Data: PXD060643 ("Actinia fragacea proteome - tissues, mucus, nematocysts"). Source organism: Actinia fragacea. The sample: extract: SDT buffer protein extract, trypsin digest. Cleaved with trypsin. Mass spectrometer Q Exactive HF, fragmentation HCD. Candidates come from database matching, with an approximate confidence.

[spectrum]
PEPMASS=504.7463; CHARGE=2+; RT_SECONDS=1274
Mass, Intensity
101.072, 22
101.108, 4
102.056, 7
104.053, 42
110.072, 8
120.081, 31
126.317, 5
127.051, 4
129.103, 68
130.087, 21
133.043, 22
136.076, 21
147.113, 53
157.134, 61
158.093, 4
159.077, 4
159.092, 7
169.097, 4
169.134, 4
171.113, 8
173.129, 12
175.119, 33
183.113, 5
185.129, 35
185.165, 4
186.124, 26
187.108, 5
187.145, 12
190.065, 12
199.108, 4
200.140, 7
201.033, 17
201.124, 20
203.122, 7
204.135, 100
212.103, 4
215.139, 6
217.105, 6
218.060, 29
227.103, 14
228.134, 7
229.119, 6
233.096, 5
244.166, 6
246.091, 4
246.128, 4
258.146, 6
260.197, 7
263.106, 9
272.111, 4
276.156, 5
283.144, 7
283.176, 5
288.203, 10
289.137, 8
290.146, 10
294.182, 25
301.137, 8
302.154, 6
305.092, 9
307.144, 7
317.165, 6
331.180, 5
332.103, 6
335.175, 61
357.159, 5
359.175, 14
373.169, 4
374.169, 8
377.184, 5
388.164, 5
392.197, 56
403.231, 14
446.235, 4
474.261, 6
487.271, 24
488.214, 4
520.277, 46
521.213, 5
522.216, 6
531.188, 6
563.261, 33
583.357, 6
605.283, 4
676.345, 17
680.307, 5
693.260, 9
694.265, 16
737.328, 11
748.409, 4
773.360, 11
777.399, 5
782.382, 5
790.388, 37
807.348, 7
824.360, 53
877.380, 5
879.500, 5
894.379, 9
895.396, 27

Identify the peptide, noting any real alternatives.
LASGC[+57.0215]PEFK
Confidence: confident
Runners-up: none close

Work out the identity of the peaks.
129.103 (y1-H2O), 157.134 (a2), 147.113 (y1), 824.360 (y7), 520.277 (y4), 185.129 (b2), 120.081 (imm F), 895.396 (y8), 294.182 (y2), 133.043 (imm C(cam)), 130.087 (y1-NH3), 737.328 (y6), 305.092 (internal SGC[+57.0215]), 374.169 (internal PEF), 102.056 (imm E), 244.166 (a3), 680.307 (y5), 877.380 (y8-H2O), 101.108 (imm K)

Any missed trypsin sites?
Missed cleavages: none.

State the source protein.
Uncharacterized protein LOC116290938 (LOC116290938, A0A6P8HMQ5, Actinia tenebrosa), residues 484 to 492 (not unique: other genes encoding it, 1).

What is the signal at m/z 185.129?
At m/z 185.129: b2, corresponding to the first 2 residues (LA), charge 1+.